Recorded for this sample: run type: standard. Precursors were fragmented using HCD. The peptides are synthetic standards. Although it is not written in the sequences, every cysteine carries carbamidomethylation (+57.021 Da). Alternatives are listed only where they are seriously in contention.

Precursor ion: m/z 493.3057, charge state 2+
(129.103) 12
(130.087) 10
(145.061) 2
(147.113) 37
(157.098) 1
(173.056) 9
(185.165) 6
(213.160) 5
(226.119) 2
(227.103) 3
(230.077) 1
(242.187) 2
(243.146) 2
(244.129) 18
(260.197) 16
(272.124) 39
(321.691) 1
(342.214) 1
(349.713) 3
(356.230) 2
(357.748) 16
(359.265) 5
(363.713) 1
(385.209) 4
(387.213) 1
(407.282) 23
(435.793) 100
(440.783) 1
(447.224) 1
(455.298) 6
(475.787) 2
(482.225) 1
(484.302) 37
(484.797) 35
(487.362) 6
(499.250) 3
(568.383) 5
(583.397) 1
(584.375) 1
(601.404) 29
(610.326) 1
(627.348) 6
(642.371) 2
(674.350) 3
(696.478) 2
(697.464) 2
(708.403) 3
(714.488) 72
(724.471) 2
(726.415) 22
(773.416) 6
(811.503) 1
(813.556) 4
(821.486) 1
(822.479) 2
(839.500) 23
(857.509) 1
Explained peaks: y1 +K = 147.11, y2 +I = 260.20, y3 +V = 359.27, y4 +K = 487.36, y5 +N = 601.40, y6 +L = 714.49, y6++ = 357.75, y7 +V = 813.56, y7++ = 407.28, y8++ +G = 435.79, b2 +DG = 173.06, b3 +V = 272.12, b4 +L = 385.21, b5 +N = 499.25, b6 +K = 627.35, b7 +V = 726.42, b7++ = 363.71, b8 +I = 839.50, y1-H2O = 129.10, y1-NH3 = 130.09, y2-H2O = 242.19, y5-NH3 = 584.38, y6-NH3 = 697.46, b5-NH3 = 482.23, b6-NH3 = 610.33, b7-H2O = 708.40, b8-H2O = 821.49, b8-NH3 = 822.48, a2 = 145.06, a3 = 244.13, a8 = 811.50, p-H2O++ = 484.30, p-NH3++ = 484.80, int GV = 157.10, int VL-CO = 185.17, int VL = 213.16, int NK = 243.15, int NKV = 342.21, int LNK = 356.23, int VLNK = 455.30
Proposed sequence: DGVLNKVIK
Match probability: 99%
Other candidates: none in contention
Mods: none | Chemical formula: C44H80N12O13 | Matched intensity: 94% | Cleavages seen: 8 of 8 | Order not shown by the fragments: none